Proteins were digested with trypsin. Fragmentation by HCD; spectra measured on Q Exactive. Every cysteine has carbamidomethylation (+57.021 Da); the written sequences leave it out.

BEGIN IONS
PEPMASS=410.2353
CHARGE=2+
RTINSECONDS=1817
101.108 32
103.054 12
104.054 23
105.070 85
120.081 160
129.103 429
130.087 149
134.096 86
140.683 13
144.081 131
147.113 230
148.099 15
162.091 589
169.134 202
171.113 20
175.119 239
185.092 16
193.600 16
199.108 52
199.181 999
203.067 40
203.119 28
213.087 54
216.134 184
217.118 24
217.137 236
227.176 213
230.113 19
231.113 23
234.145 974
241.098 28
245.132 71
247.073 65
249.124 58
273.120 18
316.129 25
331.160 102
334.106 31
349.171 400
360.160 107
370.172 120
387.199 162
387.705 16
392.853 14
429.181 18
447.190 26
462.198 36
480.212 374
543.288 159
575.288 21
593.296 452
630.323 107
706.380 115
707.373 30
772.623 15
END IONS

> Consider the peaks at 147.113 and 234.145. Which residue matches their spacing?
The match is serine (S): gap 87.032, residue mass 87.032.

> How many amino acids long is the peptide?
7 residues long.

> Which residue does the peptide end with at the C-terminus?
Lysine, written K.

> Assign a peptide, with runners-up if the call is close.
IIIMDSK (99%)

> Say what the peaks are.
* 101.108 = immonium K
* 104.054 = immonium M
* 129.103 = y1-H2O
* 130.087 = y1-NH3
* 147.113 = y1
* 199.181 = a2
* 203.067 = internal DS
* 216.134 = y2-H2O
* 217.118 = y2-NH3
* 217.137 = internal IM-CO
* 227.176 = b2
* 234.145 = y2
* 245.132 = internal IM
* 247.073 = internal MD
* 331.160 = y3-H2O
* 334.106 = internal MDS
* 349.171 = y3
* 360.160 = internal IMD
* 447.190 = internal IMDS
* 462.198 = y4-H2O
* 480.212 = y4
* 575.288 = y5-H2O
* 593.296 = y5
* 706.380 = y6

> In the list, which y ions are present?
y1, y2, y3, y4, y5 and y6.

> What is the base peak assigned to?
m/z 199.181 is labelled a2, which refers to the first 2 residues (II), charge 1+, minus CO.